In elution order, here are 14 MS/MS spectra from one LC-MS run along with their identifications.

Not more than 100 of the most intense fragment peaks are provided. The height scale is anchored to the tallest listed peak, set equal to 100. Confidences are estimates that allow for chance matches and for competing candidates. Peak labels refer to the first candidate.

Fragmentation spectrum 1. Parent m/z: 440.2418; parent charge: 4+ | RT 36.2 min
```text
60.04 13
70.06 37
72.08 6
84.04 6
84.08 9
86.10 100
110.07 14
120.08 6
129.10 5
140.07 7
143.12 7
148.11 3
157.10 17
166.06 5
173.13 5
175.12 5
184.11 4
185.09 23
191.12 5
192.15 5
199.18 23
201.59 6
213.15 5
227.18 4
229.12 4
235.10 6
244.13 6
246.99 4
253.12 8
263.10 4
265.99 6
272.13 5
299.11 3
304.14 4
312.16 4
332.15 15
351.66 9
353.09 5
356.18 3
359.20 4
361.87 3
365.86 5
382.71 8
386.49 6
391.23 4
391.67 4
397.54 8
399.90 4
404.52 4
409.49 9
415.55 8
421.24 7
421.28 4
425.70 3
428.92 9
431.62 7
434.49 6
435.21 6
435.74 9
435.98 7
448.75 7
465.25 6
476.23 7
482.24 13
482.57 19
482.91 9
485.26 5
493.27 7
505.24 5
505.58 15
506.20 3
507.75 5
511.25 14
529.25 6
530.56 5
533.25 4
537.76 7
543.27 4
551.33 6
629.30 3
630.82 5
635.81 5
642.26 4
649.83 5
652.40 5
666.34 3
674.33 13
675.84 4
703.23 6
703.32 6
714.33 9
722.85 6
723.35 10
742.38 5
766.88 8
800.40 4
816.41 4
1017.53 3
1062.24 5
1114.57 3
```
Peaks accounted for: 86.10 = imm L/I; 70.06 = imm P; 199.18 = a2; 332.15 = y3; 110.07 = imm H; 511.25 = y14+++; 60.04 = imm S; 482.24 = y13+++; 674.33 = y12++; 723.35 = y13++ iso1; 84.08 = imm K-NH3; 714.33 = y13-NH3++; 435.98 = p-NH3++++; 551.33 = b6-H2O; 703.32 = y6; 72.08 = imm V; 722.85 = y13++; 630.82 = y11++; 227.18 = b2; 816.41 = y7
Proposed peptide: LISPSAVHHIDKQPSE (very likely, 90%)
Modified residues: none
Order not shown by the fragments: A6-H9, D11-Q13, P14-E16

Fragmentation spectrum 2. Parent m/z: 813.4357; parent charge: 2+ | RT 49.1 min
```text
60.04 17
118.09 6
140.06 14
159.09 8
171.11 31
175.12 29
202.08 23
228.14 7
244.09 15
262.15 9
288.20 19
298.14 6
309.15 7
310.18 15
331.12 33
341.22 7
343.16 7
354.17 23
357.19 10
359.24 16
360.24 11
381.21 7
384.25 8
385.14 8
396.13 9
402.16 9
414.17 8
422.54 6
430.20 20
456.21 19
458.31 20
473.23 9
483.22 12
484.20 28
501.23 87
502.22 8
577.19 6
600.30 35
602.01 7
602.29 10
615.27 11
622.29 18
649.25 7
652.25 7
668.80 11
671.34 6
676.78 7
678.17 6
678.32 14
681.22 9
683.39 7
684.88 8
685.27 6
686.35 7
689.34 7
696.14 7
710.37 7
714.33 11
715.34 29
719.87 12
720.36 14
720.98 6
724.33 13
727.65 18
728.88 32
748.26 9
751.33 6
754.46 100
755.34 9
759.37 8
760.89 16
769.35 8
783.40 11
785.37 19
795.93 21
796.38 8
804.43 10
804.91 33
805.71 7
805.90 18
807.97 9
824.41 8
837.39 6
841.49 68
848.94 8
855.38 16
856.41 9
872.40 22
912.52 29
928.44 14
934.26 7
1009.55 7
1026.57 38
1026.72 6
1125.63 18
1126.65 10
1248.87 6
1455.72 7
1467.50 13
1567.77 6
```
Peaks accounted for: 754.46 = y7; 501.23 = b5; 841.49 = y8; 1026.57 = y10; 600.30 = b6; 331.12 = internal SNE; 804.91 = p-NH3++; 171.11 = b2; 912.52 = y9; 175.12 = y1; 484.20 = b5-NH3; 202.08 = internal SN; 354.17 = b4-H2O; 872.40 = b9; 458.31 = y4; 785.37 = b8; 288.20 = y2; 1125.63 = y11; 60.04 = imm S; 359.24 = y3; 855.38 = b9-NH3; 244.09 = internal NE; 483.22 = b5-H2O; 719.87 = y14-NH3++; 714.33 = b7; 804.43 = p-H2O++; 473.23 = a5; 343.16 = internal NEV; 686.35 = a7; 1009.55 = y10-NH3
Proposed peptide: AVSNEVNASPAQVALR (near certain, 99%)
Modified residues: none
Taxon: Haloferax mediterranei
Order not shown by the fragments: A1-V2, S3-E5, P10-Q12

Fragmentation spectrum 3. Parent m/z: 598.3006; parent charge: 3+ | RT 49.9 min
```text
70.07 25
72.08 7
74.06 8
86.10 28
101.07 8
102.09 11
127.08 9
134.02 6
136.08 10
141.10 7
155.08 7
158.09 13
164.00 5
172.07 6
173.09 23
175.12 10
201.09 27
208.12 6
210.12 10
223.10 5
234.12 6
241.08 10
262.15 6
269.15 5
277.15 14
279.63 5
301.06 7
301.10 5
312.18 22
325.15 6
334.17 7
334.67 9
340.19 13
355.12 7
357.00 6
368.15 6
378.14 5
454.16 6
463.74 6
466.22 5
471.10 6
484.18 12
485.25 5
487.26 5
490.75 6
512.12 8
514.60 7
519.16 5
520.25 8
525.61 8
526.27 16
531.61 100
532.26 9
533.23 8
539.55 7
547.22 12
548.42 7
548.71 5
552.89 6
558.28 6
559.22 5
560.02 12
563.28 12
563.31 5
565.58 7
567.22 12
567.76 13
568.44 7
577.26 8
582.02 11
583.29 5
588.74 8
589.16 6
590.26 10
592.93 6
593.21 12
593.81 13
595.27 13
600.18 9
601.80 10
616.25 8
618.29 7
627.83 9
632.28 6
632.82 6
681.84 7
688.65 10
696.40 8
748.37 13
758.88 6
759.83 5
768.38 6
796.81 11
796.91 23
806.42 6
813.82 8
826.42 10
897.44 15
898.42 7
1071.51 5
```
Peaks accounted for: 531.61 = y14+++; 86.10 = imm L/I; 201.09 = b2; 70.07 = imm P; 796.91 = y14++; 173.09 = a2; 312.18 = y2; 526.27 = y4; 340.19 = internal EPL; 748.37 = y13++; 158.09 = y1-NH3; 563.28 = y10++; 175.12 = y1; 74.06 = imm T; 101.07 = imm Q; 72.08 = imm V; 463.74 = y8++; 490.75 = y9-NH3++; 583.29 = y5
Proposed peptide: AEPLEQQATELGVDHR (near certain, 99%)
Modified residues: none
Taxon: Haloferax mediterranei
Order not shown by the fragments: A1-E2, L4-Q6, Q7-A8, T9-L11, V13-D14

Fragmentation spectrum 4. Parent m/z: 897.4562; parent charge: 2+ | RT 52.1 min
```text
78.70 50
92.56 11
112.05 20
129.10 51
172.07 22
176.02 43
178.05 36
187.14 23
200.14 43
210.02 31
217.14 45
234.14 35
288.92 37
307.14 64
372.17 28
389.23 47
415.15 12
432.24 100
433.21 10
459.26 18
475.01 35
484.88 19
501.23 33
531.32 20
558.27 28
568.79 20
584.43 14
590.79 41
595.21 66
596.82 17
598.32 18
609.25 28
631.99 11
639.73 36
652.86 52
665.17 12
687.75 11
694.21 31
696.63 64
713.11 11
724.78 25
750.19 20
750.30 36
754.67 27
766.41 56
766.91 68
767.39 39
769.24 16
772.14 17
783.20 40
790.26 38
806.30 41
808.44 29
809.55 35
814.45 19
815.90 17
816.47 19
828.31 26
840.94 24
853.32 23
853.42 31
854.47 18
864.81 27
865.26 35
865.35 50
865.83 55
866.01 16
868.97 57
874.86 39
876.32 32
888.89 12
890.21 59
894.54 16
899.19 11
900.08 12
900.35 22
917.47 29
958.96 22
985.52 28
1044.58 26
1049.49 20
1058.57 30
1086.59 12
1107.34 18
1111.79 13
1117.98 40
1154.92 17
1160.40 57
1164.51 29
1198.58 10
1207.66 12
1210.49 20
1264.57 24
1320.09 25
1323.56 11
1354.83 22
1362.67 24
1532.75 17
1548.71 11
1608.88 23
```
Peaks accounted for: 432.24 = y4; 766.91 = y14++ iso1; 766.41 = y14++; 129.10 = y1-H2O; 750.30 = b6; 234.14 = y2; 1164.51 = b10; 1044.58 = y10; 1362.67 = b12; 531.32 = y5; 816.47 = y8; 815.90 = b15-NH3++
Proposed peptide: FDDRTDEVSVVVPTSK (very likely, 90%)
Modified residues: none
Taxon: Haloferax mediterranei
Order not shown by the fragments: F1-D2, D3-D6, E7-V8, S9-V10, P13-T14, S15-K16

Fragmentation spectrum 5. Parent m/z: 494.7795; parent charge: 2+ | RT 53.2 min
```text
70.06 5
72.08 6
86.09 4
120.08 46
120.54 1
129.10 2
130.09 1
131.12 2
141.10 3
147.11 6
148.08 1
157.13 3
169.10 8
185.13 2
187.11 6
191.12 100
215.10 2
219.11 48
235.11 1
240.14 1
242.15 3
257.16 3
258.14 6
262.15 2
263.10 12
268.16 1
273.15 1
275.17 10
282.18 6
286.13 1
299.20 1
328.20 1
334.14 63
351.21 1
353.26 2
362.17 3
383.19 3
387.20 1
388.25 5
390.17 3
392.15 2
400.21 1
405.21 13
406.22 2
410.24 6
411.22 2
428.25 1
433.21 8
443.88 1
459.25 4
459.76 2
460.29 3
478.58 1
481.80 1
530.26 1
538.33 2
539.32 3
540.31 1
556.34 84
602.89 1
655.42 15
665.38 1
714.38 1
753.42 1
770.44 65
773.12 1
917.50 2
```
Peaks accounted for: 191.12 = a2; 556.34 = y5; 770.44 = y7; 334.14 = b3; 219.11 = b2; 120.08 = imm F; 655.42 = y6; 405.21 = a4; 263.10 = internal FD; 275.17 = y2; 433.21 = b4; 169.10 = internal PA; 282.18 = internal PAI; 147.11 = y1; 72.08 = imm V; 187.11 = internal DV-CO; 410.24 = internal PAIQ; 258.14 = y2-NH3; 388.25 = y3; 70.06 = imm P; 86.09 = imm L/I; 242.15 = internal IQ; 362.17 = internal FDV; 539.32 = y5-NH3; 141.10 = internal PA-CO; 157.13 = internal AI-CO; 215.10 = internal DV; 129.10 = y1-H2O; 917.50 = y8; 185.13 = internal AI; 530.26 = b5; 130.09 = y1-NH3; 235.11 = internal FD-CO; 714.38 = b7; 268.16 = internal VPA
Proposed peptide: AFDVPAIQK (near certain, 99%)
Modified residues: none
Taxon: Haloferax mediterranei
Order not shown by the fragments: none

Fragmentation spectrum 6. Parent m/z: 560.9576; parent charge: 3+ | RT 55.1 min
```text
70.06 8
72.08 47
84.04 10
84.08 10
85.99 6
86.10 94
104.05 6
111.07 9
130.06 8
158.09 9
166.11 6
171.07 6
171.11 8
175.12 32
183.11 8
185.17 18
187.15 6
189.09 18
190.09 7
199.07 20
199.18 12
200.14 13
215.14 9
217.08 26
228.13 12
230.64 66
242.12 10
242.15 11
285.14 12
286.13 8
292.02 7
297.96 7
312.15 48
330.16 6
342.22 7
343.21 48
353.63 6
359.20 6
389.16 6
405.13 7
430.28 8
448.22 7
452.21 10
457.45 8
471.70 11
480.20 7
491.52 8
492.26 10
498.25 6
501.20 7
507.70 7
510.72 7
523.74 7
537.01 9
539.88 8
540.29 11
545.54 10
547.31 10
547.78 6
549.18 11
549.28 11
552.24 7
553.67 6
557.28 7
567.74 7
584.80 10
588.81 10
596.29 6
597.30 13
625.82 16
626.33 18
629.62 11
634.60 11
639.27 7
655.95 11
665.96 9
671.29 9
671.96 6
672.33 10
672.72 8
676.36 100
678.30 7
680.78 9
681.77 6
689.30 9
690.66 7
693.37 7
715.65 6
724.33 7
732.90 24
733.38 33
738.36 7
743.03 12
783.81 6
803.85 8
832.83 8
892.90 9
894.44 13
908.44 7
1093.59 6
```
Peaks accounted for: 86.10 = imm L/I; 312.15 = b3-H2O; 343.21 = y3; 72.08 = imm V; 175.12 = y1; 217.08 = b2; 732.90 = y14++; 199.07 = b2-H2O; 189.09 = a2; 625.82 = y12++; 894.44 = y8; 84.04 = imm E-H2O; 158.09 = y1-NH3; 70.06 = imm P; 724.33 = y6; 330.16 = b3
Proposed peptide: DTITGTVVGIEHDPAR (very likely, 90%)
Modified residues: none
Taxon: Haloferax mediterranei
Order not shown by the fragments: D1-T2, G5-V8, G9-I10, E11-D13, P14-A15

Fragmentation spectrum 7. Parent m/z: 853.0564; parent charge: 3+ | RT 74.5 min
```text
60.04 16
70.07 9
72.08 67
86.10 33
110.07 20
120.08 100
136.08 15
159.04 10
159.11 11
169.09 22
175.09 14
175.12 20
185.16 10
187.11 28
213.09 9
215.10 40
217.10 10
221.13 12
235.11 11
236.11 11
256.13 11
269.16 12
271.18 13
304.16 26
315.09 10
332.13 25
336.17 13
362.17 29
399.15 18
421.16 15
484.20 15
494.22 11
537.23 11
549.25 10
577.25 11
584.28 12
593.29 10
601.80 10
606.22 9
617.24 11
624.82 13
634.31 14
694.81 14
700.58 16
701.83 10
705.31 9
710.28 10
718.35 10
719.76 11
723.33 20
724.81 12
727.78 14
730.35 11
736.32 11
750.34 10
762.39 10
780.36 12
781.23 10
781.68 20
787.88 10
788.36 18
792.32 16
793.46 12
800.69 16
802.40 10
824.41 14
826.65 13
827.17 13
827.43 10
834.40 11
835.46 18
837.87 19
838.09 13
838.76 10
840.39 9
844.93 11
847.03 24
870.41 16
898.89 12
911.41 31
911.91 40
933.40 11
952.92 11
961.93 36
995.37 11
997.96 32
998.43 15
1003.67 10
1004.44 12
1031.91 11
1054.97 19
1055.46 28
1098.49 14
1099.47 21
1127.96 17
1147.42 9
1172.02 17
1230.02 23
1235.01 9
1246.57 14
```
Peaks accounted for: 120.08 = imm F; 72.08 = imm V; 215.10 = b2; 961.93 = y16++; 911.41 = y15++; 362.17 = b3; 187.11 = a2; 1055.46 = y18++ iso1; 847.03 = p-H2O+++; 1099.47 = b10; 175.12 = y1; 110.07 = imm H; 781.68 = y20+++; 837.87 = y14++; 1054.97 = y18++; 1172.02 = y20++; 136.08 = imm Y; 1098.49 = y19++; 780.36 = y13++; 952.92 = y16-H2O++; 736.32 = b7; 730.35 = y6
Proposed peptide: VDFSDATFDTNVSYQHFSSAYR (very likely, 90%)
Modified residues: none
Taxon: Haloferax mediterranei
Order not shown by the fragments: V1-D2, D5-A6, N11-H16, F17-Y21

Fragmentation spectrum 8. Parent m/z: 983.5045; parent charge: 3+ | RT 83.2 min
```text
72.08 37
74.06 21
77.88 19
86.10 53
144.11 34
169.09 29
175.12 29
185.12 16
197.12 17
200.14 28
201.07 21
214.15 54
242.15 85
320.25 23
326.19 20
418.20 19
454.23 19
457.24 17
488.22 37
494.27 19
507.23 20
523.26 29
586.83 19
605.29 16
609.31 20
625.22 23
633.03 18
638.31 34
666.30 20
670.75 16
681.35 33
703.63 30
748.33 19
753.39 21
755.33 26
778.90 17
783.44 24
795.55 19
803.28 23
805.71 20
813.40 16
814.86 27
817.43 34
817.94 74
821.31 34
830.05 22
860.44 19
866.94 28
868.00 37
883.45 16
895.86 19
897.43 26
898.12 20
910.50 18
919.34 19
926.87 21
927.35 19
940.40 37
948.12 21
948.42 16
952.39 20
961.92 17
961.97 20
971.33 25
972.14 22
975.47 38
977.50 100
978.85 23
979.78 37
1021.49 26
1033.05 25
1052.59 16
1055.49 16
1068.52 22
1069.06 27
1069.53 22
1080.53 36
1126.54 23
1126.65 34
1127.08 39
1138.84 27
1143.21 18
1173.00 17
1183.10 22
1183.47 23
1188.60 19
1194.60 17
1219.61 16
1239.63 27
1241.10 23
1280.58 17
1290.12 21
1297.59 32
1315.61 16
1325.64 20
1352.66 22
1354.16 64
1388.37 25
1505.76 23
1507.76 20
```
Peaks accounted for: 977.50 = p-H2O+++; 242.15 = b2; 1354.16 = y26++; 214.15 = a2; 86.10 = imm L/I; 1127.08 = b22++; 72.08 = imm V; 1080.53 = y10; 817.43 = y15++; 681.35 = b7-NH3; 175.12 = y1; 1239.63 = y23++; 1505.76 = y14; 753.39 = y14++; 1290.12 = y24++; 1325.64 = y25++; 609.31 = y5; 454.23 = b5-NH3; 494.27 = y4; 1219.61 = b24-NH3++; 813.40 = b8; 1315.61 = b13
Proposed peptide: QLGATNLDGC(cam)VSVKPSQIGLDVSDTAFR (very likely, 90%)
Modified residues: carbamidomethylation on C10
Taxon: Haloferax mediterranei
Order not shown by the fragments: Q1-L2, N6-D8, G9-V13, P15-I18, G19-V22, T25-F27

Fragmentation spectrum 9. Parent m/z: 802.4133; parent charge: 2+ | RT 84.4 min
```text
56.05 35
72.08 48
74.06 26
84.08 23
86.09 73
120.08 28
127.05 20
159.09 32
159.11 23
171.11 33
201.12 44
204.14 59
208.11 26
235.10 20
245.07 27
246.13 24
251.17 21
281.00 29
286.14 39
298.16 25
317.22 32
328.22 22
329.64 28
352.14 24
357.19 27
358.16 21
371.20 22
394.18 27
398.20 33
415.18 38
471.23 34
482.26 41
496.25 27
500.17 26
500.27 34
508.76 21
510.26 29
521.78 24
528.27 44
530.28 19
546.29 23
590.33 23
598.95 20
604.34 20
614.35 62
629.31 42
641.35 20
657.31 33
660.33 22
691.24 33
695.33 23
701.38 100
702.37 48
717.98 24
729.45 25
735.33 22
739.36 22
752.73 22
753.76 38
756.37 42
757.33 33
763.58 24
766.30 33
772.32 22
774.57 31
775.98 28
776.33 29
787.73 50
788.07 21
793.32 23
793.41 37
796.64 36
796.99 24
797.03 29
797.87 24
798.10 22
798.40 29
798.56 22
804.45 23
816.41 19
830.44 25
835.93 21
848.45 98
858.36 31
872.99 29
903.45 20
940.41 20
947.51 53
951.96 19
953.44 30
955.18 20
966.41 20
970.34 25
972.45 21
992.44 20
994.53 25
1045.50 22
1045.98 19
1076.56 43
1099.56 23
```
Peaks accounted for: 701.38 = y7; 848.45 = y8; 86.09 = imm L/I; 614.35 = y6; 204.14 = y2; 947.51 = y9; 72.08 = imm V; 528.27 = b5; 1076.56 = y10; 756.37 = b7; 286.14 = b3; 415.18 = b4; 793.41 = p-H2O++; 500.27 = y5-NH3; 657.31 = b6; 171.11 = b2; 120.08 = imm F; 830.44 = y8-H2O; 84.08 = imm K-NH3; 972.45 = b9-H2O; 358.16 = internal DEL; 903.45 = b8; 530.28 = y10-NH3++
Proposed peptide: LGDELEVFSPLAEGK (near certain, 99%)
Modified residues: none
Taxon: Haloferax mediterranei
Order not shown by the fragments: L1-G2, P10-E13, G14-K15

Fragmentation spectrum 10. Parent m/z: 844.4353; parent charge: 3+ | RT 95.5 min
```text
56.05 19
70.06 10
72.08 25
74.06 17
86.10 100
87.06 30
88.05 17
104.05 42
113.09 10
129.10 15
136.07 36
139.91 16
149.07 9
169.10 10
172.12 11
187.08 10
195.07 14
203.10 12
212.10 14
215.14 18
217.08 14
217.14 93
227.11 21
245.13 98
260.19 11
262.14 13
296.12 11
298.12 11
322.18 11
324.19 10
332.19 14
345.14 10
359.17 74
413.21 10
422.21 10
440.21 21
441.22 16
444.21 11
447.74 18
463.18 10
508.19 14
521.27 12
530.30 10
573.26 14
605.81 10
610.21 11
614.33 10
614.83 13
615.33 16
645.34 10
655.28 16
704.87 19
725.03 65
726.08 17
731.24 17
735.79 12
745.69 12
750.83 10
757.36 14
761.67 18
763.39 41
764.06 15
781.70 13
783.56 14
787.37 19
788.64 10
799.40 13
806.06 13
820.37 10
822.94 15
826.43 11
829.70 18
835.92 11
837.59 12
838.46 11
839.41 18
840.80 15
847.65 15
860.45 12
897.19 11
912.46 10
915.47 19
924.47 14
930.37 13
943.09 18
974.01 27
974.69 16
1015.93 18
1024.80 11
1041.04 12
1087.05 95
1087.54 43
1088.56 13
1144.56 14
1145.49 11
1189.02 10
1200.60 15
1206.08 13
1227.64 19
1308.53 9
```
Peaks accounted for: 86.10 = imm L/I; 245.13 = b2; 1087.05 = y19++; 217.14 = a2; 359.17 = b3; 725.03 = y19+++; 104.05 = imm M; 136.07 = imm Y; 87.06 = imm N; 974.01 = y17++; 72.08 = imm V; 1227.64 = y11; 915.47 = y16-H2O++; 447.74 = y8-H2O++; 74.06 = imm T; 615.33 = y11++ iso2; 1200.60 = y21++; 924.47 = y16++; 614.83 = y11++ iso1; 799.40 = y7; 860.45 = y15++; 521.27 = y9-H2O++; 444.21 = internal VQES; 530.30 = internal PAFLT; 614.33 = y11++; 605.81 = y11-NH3++; 345.14 = internal QES; 70.06 = imm P
Proposed peptide: MLNPEVQESYLPAFLTEHSGLR (very likely, 90%)
Modified residues: none
Taxon: Haloferax mediterranei
Order not shown by the fragments: P4-E5, E8-L11, P12-L15, T16-R22

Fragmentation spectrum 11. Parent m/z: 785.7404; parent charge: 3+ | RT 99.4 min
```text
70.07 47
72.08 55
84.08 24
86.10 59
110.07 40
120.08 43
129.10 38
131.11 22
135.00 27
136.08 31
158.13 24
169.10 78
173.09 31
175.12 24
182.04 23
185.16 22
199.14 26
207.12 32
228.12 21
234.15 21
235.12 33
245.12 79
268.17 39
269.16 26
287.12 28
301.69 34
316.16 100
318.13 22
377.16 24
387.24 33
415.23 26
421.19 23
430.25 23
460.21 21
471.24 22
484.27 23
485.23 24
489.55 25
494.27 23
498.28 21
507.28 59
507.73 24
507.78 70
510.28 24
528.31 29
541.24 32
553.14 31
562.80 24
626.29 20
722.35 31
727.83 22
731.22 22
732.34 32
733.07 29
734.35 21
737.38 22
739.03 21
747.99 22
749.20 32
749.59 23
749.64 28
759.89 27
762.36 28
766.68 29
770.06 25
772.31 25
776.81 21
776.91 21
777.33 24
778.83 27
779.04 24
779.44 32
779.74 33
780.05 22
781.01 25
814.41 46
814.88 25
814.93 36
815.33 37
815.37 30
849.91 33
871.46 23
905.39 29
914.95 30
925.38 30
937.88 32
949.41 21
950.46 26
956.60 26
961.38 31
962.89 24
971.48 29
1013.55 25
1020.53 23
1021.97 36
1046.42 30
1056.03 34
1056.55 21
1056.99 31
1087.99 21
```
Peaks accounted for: 316.16 = b3; 245.12 = b2; 507.78 = y9++ iso1; 507.28 = y9++; 86.10 = imm L/I; 72.08 = imm V; 70.07 = imm P; 814.41 = y15++; 120.08 = imm F; 110.07 = imm H; 268.17 = internal PAV; 1056.03 = y20++; 849.91 = y16++; 779.74 = p-H2O+++; 779.44 = y7; 528.31 = b5; 415.23 = b4; 1013.55 = y9; 562.80 = y10-H2O++; 175.12 = y1; 1020.53 = y19++; 494.27 = y4; 780.05 = p-NH3+++; 498.28 = y9-H2O++; 734.35 = y13-H2O++
Proposed peptide: FPAVIEAAADDLEPHTIATFAR (very likely, 90%)
Modified residues: none
Taxon: Haloferax mediterranei
Order not shown by the fragments: F1-P2, A8-E13, P14-H15, T16-A18, T19-A21

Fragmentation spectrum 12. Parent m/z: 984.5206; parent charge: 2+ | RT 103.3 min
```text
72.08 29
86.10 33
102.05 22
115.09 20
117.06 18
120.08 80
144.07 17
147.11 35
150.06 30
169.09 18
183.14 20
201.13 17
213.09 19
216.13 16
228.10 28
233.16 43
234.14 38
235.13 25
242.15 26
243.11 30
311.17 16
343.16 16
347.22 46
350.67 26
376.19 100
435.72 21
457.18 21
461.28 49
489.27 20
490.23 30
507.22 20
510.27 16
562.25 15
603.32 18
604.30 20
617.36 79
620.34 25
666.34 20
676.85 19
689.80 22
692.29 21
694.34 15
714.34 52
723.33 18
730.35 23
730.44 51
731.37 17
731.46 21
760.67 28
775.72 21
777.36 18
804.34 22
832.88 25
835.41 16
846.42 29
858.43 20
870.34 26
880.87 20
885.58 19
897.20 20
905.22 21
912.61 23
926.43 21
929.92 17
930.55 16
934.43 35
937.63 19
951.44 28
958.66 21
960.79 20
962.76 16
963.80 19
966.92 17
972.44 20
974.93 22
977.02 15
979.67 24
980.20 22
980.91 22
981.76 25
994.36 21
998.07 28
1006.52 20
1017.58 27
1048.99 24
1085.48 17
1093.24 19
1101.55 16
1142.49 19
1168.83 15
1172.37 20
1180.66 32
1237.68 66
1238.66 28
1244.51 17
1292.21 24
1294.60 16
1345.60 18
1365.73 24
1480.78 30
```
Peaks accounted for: 376.19 = b3; 120.08 = imm F; 617.36 = y6; 1237.68 = y12; 714.34 = b6-NH3; 730.44 = y7; 461.28 = a4; 347.22 = y3; 233.16 = a2; 234.14 = y2; 934.43 = b8-NH3; 86.10 = imm L/I; 1180.66 = y11; 72.08 = imm V; 951.44 = b8; 1017.58 = y10; 1365.73 = y13; 489.27 = b4; 603.32 = b5; 731.37 = b6; 930.55 = y9
Proposed peptide: FLDINQGYSSLLGNVLSK (near certain, 99%)
Modified residues: none
Taxon: Haloferax mediterranei
Order not shown by the fragments: F1-D3, S10-L11, G13-V15, S17-K18

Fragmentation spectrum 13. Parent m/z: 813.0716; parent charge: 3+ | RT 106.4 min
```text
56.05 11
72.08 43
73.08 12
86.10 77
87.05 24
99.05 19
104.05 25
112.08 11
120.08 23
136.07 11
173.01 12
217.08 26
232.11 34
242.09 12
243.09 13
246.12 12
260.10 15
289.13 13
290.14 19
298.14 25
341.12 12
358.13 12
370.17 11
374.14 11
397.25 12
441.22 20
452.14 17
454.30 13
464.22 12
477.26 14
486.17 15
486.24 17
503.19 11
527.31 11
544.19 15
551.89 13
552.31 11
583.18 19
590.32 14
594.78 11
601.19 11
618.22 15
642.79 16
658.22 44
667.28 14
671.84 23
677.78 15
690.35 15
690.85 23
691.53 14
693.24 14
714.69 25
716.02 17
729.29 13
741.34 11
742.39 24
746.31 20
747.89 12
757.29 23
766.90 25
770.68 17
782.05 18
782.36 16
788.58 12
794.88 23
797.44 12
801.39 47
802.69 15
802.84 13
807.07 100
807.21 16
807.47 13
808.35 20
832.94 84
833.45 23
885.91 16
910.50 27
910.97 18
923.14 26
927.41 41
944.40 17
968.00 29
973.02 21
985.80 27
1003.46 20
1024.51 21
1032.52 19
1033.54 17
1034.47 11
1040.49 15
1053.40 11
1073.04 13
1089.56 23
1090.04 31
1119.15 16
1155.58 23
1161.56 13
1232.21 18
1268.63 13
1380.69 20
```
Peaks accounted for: 807.07 = p-H2O+++; 86.10 = imm L/I; 658.22 = b6-NH3; 72.08 = imm V; 927.41 = y7; 232.11 = a2; 968.00 = y17++; 910.50 = y16++; 104.05 = imm M; 87.05 = imm N; 757.29 = b7-NH3; 690.85 = y11++; 1089.56 = y19++; 441.22 = y3; 1380.69 = y11; 1032.52 = y18++; 944.40 = b9; 1040.49 = y8; 618.22 = b5; 486.17 = b4-NH3; 260.10 = b2; 454.30 = internal ILNL; 242.09 = b2-H2O; 601.19 = b5-NH3; 374.14 = b3; 503.19 = b4; 741.34 = y5; 136.07 = imm Y
Proposed peptide: QMNEDGVAVILNLLGEHYHER (near certain, 99%)
Modified residues: none
Taxon: Haloferax mediterranei
Order not shown by the fragments: Q1-M2, G6-V9, L11-L13, G15-E16, H17-Y18, H19-R21

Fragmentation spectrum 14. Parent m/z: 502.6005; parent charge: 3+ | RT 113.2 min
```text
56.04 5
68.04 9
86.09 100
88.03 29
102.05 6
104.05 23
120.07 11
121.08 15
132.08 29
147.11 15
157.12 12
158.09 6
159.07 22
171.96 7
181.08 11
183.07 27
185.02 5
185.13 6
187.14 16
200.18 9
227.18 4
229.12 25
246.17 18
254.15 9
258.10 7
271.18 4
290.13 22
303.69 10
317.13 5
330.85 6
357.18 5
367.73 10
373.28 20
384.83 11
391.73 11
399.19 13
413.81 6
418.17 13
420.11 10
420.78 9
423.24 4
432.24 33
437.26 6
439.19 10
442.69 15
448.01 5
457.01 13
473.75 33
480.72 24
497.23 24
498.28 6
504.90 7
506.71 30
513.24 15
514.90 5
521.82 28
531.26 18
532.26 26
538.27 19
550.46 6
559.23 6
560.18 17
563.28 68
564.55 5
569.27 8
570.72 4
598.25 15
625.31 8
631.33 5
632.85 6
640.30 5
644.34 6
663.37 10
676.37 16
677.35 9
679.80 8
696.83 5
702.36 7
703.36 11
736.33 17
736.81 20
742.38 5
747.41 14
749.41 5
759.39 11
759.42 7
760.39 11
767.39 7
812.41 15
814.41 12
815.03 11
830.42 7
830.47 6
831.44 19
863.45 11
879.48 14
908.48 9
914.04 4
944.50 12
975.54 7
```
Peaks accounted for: 563.28 = y4; 432.24 = y3; 531.26 = b5; 676.37 = y5; 812.41 = b8-H2O; 513.24 = b5-H2O; 747.41 = y6; 418.17 = b4; 759.39 = b7; 830.42 = b8; 644.34 = b6; 317.13 = b3
Proposed peptide: QGMTILDALMWAR (very likely, 90%)
Modified residues: none
Taxon: Haloferax mediterranei
Order not shown by the fragments: Q1-M3, W11-R13

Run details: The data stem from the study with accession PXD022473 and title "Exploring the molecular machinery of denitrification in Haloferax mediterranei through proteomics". The sample was obtained from Haloferax mediterranei ATCC 33500. Recorded for this sample: strain: R-4 (ATCC 33500); material: membrane fraction (detergent micelles); genotype: wild type; treatment: anaerobic with 50 mM nitrate (denitrifying); time: 6 days anaerobic incubation; medium: 20% salt water with 0.5% yeast extract; extract: Triton X-100 solubilised membrane proteins; method: reversed-phase peptide LC, positive ESI QTOF, Auto MS/MS. The digest was prepared with trypsin. Acquired with CID fragmentation.